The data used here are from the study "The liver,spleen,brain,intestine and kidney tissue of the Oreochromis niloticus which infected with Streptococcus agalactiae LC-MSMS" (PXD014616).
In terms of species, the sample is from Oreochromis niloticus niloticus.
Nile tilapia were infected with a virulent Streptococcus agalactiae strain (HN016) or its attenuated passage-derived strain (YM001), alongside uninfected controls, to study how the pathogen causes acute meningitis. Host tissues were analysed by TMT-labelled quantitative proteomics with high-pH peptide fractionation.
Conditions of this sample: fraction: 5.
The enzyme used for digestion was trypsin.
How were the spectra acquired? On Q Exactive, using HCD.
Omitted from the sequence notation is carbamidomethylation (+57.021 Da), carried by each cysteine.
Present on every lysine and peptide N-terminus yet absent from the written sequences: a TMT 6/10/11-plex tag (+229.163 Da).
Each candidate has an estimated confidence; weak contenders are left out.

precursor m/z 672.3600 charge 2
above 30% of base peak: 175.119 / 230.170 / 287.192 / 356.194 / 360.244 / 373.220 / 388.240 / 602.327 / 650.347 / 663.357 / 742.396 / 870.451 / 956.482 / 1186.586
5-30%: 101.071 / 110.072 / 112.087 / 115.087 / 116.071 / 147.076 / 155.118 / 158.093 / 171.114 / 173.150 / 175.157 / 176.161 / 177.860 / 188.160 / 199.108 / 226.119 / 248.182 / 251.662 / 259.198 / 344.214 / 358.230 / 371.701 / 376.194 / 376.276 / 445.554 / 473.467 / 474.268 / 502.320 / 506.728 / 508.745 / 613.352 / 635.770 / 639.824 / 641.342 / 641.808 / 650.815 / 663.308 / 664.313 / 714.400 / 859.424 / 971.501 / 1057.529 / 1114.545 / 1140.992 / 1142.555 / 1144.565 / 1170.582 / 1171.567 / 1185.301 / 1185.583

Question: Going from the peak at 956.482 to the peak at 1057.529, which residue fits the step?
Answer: The residue matching the gap of 101.047 is threonine (T), residue mass 101.048.

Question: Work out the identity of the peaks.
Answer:
175.119  y1 +R
373.220  y3 +PT
474.268  y4 +T
602.327  y5 +Q
859.424  y7 +QE
956.482  y8 +P
1057.529  y9 +T
287.192  b1 +G
388.240  b2 +T
613.352  b4 +PQ
742.396  b5 +E
870.451  b6 +Q
971.501  b7 +T
158.093  y1-NH3
356.194  y3-NH3
259.198  a1
360.244  a2
714.400  a5
663.357  precursor-H2O^2
171.114  internal TP-CO
199.108  internal TP
226.119  internal PQ
101.071  imm Q
112.087  imm R-NH3
230.170  cleaved tag

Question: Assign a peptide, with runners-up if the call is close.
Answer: GTPQEQTPTR, confident

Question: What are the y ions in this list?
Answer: y1, y3, y4, y5, y7, y8 and y9.

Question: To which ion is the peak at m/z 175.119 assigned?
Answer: That's y1 at m/z 175.119, in other words the last residue (R), charge 1+.

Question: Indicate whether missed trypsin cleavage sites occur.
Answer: There are none.